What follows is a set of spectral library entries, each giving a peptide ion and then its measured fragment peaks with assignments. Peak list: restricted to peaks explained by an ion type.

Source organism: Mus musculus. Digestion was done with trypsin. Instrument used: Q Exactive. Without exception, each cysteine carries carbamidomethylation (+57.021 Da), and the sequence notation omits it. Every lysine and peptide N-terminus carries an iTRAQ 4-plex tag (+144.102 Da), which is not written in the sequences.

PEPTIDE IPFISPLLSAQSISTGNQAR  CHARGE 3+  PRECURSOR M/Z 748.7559
'101.071': 4 "Q immonium"
'131.082': 7 "int SA-CO"
'145.109': 16 "cleaved tag"
'159.076': 9 "int SA"
'173.129': 7 "int IS-CO"
'175.119': 21 "y1"
'183.113': 6 "int IS-H2O"
'183.149': 13 "int PL-CO"
'200.103': 6 "int AQ"
'201.123': 9 "int IS"
'211.144': 13 "int PL"
'217.133': 8 "int PF-CO"
'230.198': 9 "a1"
'245.128': 18 "int PF"
'246.156': 9 "y2"
'258.193': 28 "b1"
'269.124': 6 "int SAQ-H2O"
'287.135': 6 "int SAQ"
'298.176': 8 "int ISP"
'324.228': 5 "int PLL"
'358.212': 9 "int PFI"
'374.214': 5 "y3"
'411.260': 8 "int ISPL"
'445.244': 17 "int PFIS"
'471.231': 4 "y4-NH3"
'474.320': 7 "a3"
'488.258': 6 "y4"
'502.315': 40 "b3"
'542.297': 6 "int PFISP"
'545.279': 30 "y5"
'587.405': 11 "a4"
'615.399': 38 "b4"
'646.327': 28 "y6"
'655.381': 8 "int PFISPL"
'684.421': 75 "b5-H2O"
'702.431': 50 "b5"
'716.331': 8 "y7-NH3"
'733.359': 100 "y7"
'799.483': 4 "b6"
'846.443': 36 "y8"
'884.574': 5 "a7"
'912.568': 39 "b7"
'915.467': 5 "y9-H2O"
'916.456': 4 "y9-NH3"
'933.475': 61 "y9"
'1025.651': 8 "b8"
'1043.523': 6 "y10-H2O"
'1044.512': 12 "y10-NH3"
'1061.533': 27 "y10"
'1094.674': 7 "b9-H2O"
'1132.568': 11 "y11"
'1202.582': 6 "y12-NH3"
'1219.601': 16 "y12"
Posterior probability: 99%

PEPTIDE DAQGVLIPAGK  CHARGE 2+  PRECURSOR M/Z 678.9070
'145.108': 13 "cleaved tag"
'226.118': 1 "int PAG"
'260.136': 14 "b1"
'270.181': 4 "int GVL"
'285.155': 2 "int QGV"
'291.215': 15 "y1"
'303.178': 5 "a2"
'331.173': 8 "b2"
'348.236': 21 "y2"
'419.273': 10 "y3"
'431.237': 7 "a3"
'459.232': 16 "b3"
'498.316': 3 "y4-H2O"
'516.256': 35 "b4"
'516.326': 100 "y4"
'587.327': 13 "a5"
'598.296': 3 "b5-NH3"
'615.322': 34 "b5"
'629.410': 13 "y5"
'670.389': 1 "p-NH3++"
'700.412': 2 "a6"
'711.379': 2 "b6-NH3"
'728.406': 21 "b6"
'742.495': 7 "y6"
'841.490': 3 "b7"
'841.565': 1 "y7"
Posterior probability: 99%